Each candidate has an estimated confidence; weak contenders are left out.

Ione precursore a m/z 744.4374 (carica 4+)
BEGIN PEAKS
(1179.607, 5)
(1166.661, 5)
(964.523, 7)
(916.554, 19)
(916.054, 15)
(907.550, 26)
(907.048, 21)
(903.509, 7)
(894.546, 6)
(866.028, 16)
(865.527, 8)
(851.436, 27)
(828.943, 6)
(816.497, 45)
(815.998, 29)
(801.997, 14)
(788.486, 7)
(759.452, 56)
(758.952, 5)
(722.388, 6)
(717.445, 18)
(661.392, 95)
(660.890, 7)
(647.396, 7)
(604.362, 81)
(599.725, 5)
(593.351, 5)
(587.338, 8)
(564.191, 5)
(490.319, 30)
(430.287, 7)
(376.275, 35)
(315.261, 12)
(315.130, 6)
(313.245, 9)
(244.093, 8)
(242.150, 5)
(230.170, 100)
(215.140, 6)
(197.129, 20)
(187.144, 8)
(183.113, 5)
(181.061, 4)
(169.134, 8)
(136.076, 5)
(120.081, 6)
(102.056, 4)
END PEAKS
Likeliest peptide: (tmt)-ISYEELK(tmt)PVIVTIQDAINNK(tmt)
Probability correct: 99%
PTMs: a TMT 6/10/11-plex tag on the N-terminus, a TMT 6/10/11-plex tag on K7 and a TMT 6/10/11-plex tag on K20
Molecular formula: C127[13C]12H231N28[15N]3O39
Monoisotopic mass: 2973.7359 Da
Precursor error: -5.2 ppm
Backbone bonds with an ion: 16 of 19
Protein's organism: Danio rerio
Measured neutral mass: 2973.720 Da
Identified fragments:
- 376.275: y1
- 490.319: y2
- 604.362: y3
- 717.445: y4
- 788.486: y5
- 903.509: y6
- 430.287: b2
- 593.351: b3
- 722.388: b4
- 851.436: b5
- 964.523: b6
- 661.392: b7(2+)
- 759.452: b9(2+)
- 815.998: b10(2+)
- 865.527: b11(2+)
- 916.054: b12(2+)
- 587.338: y3-NH3
- 907.048: b12-H2O(2+)
- 315.261: a1
- 169.134: internal PV-CO
- 187.144: internal TI-CO
- 197.129: internal PV
- 215.140: internal TI
- 242.150: internal IQ
- 244.093: internal QD
- 315.130: internal QDA
- 102.056: immonium E
- 136.076: immonium Y
- 230.170: cleaved tag
- 816.497: b10(2+) isotope
- 866.028: b11(2+) isotope
- 907.550: b12-H2O(2+) isotope
- 916.554: b12(2+) isotope

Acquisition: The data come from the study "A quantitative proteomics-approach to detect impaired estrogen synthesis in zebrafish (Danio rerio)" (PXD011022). The sample analysed here came from Danio rerio. Zebrafish were exposed for 21 days to the aromatase inhibitor fadrozole at 0, 0.1, 1 and 10 µg/L in a fish short-term reproduction assay to link aromatase inhibition with reproductive effects. Liver and gonad proteomes of each sex were quantified by TMT-6plex, with the dose groups and replicates pooled into one multiplexed run per tissue. Tissue homogenized in urea/thiourea/CHAPS/TEAB; TCEP reduction, iodoacetamide alkylation, overnight trypsin digestion; TMT-6plex labelling and pooling; nanoLC gradient 5–95% acetonitrile, data-dependent acquisition on Q Exactive. Conditions of this sample: material: liver; time: 21 days exposure. The protein sample was treated with trypsin for digestion. Which instrument? Q Exactive.